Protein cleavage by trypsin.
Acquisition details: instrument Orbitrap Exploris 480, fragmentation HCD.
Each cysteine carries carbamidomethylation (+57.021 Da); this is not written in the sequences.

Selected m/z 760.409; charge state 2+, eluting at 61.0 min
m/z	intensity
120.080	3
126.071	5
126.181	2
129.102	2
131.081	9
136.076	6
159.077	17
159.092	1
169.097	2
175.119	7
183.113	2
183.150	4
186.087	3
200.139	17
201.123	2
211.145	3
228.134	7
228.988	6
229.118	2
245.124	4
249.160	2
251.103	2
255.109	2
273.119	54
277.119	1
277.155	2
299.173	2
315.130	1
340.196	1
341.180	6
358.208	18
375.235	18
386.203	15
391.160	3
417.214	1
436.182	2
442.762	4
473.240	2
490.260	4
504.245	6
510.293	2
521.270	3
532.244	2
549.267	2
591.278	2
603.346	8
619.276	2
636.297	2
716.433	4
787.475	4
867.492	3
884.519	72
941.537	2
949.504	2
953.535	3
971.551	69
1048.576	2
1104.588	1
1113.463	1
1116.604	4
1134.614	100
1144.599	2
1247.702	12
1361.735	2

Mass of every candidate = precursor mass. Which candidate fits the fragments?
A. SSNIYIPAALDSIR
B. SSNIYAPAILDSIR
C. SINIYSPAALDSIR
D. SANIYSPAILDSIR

Answer: D
Series b and y, matched ions: 4 for A, 9 for B, 5 for C and 17 for D.

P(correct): 99%
What each peak is:
- y10, 1134.614
- y8, 884.519
- y9, 971.551
- b3, 273.119
- y3, 375.235
- y3-NH3, 358.208
- internal-NI-CO, 200.139
- b2, 159.077
- b4, 386.203
- y11, 1247.702
- a2, 131.081
- y5, 603.346
- internal-NI, 228.134
- y1, 175.119
- immonium Y, 136.076
- y7, 787.475
- y4, 490.260
- y8^2, 442.762
- y10-H2O, 1116.604
- y6, 716.433
- a3, 245.124
- internal-AN, 186.087
- y9-H2O, 953.535
- a5, 521.270
- y8-NH3, 867.492
- internal-SI, 201.123
- b5, 549.267
- internal-SI-H2O, 183.113
- y12, 1361.735
- b5-NH3, 532.244
- internal-ANI, 299.173
- internal-YS, 251.103
- internal-IY-CO, 249.160
- b6, 636.297
- internal-LD, 229.118
- y4-NH3, 473.240
- internal-PAILD, 510.293
- b6-NH3, 619.276
- internal-IY, 277.155
- internal-PA, 169.097
- b3-H2O, 255.109